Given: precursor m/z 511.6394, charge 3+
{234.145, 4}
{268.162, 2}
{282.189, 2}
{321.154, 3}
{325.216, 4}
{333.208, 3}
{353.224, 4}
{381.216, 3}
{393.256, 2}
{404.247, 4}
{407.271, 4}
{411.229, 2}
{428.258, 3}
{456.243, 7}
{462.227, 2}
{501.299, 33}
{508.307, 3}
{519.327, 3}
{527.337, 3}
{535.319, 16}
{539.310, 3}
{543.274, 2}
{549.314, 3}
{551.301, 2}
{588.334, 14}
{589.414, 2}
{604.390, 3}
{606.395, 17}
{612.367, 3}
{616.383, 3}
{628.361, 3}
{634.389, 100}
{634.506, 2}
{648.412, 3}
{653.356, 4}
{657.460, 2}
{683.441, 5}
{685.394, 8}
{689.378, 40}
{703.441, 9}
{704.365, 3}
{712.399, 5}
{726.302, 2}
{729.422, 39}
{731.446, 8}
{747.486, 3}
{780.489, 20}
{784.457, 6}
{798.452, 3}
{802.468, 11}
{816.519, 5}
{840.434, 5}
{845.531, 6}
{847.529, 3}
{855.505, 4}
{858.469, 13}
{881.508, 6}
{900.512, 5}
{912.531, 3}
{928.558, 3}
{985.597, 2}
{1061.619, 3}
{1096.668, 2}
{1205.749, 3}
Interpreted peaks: 234.145 [y(2)]; 268.162 [b(5)++]; 333.208 [y(3)]; 404.247 [y(4)]; 501.299 [y(5)]; 508.307 [internal PVPIT]; 535.319 [b(5)]; 539.310 [y(11)-H2O++]; 588.334 [y(6)]; 606.395 [a(6)]; 612.367 [y(12)++]; 616.383 [b(6)-H2O]; 634.389 [b(6)]; 685.394 [b(14)-NH3++]; 689.378 [y(7)]; 703.441 [a(7)]; 731.446 [b(7)]; 784.457 [y(8)-H2O]; 802.468 [y(8)]; 881.508 [y(9)-H2O]; 928.558 [b(9)-NH3]
Peptide: [-18.0106]-EVVKPVPITSPAVSK (fair)
Measured neutral mass: 1531.896 Da

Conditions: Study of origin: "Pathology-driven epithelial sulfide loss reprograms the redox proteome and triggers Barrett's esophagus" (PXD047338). The specimen is from Homo sapiens. Biopsies lysed in HEN buffer with NBF-Cl; persulfidated proteins enriched (dimedone-based switch) or total proteome after methanol/chloroform precipitation; trypsin digestion, HLB desalting; nanoLC C18 gradient, timsTOF Pro 2 PASEF DDA; PEAKS Online. Conditions of this sample: material: esophageal biopsy. The enzyme used for digestion was trypsin. Instrument: timsTOF Pro 2.